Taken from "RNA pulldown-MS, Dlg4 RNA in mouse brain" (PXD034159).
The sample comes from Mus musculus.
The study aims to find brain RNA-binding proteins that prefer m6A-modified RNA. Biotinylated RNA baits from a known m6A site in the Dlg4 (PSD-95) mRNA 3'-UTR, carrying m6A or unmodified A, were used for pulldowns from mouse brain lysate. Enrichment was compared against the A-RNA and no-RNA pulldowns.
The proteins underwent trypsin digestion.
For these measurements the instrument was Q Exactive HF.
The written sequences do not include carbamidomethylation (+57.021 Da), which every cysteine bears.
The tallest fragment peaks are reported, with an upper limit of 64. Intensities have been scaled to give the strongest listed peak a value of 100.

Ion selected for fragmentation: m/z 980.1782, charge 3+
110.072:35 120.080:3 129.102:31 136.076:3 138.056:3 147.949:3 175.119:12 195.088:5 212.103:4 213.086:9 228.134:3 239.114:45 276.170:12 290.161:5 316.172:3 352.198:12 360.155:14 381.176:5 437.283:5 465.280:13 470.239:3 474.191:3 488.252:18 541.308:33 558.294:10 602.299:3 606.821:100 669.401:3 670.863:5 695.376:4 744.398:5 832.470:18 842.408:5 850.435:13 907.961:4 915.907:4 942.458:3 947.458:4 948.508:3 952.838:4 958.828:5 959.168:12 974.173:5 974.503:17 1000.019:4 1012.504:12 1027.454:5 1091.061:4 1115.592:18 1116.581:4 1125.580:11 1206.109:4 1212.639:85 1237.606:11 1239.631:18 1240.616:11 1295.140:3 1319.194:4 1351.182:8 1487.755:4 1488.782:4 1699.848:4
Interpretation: HTLITEM(ox)VALNPDFKPPADYKPPATR - 99%
Calculated mass: 2937.5059 Da
Precursor error: +2.3 ppm
Bonds covered: 17 of 25
Taxon: Mus musculus
Neutral mass: 2937.513 Da
Marked peaks: imm(H) = 110.072 | imm(F) = 120.080 | imm(Y) = 136.076 | y1+ = 175.119 | int NP = 212.103 | int PD = 213.086 | int LN = 228.134 | b2+ = 239.114 | y2+ = 276.170 | b3+ = 352.198 | int PDF = 360.155 | int PPAD = 381.176 | a4+ = 437.283 | b4+ = 465.280 | int PDFK = 488.252 | y5+ = 541.308 | y10++ = 558.294 | y11++ = 606.821 | y6+ = 669.401 | y12++ = 670.863 | b6+ = 695.376 | y13++ = 744.398 | y7+ = 832.470 | b7+ = 842.408 | y15++ = 850.435 | b9-CH4SO+ = 948.508 | precursor-H2O+++ = 974.173 | precursor-NH3+++ = 974.503 | b9+ = 1012.504 | y10+ = 1115.592 | b10+ = 1125.580 | y11+ = 1212.639 | y22++ = 1237.606 | b11+ = 1239.631 | y15+ = 1699.848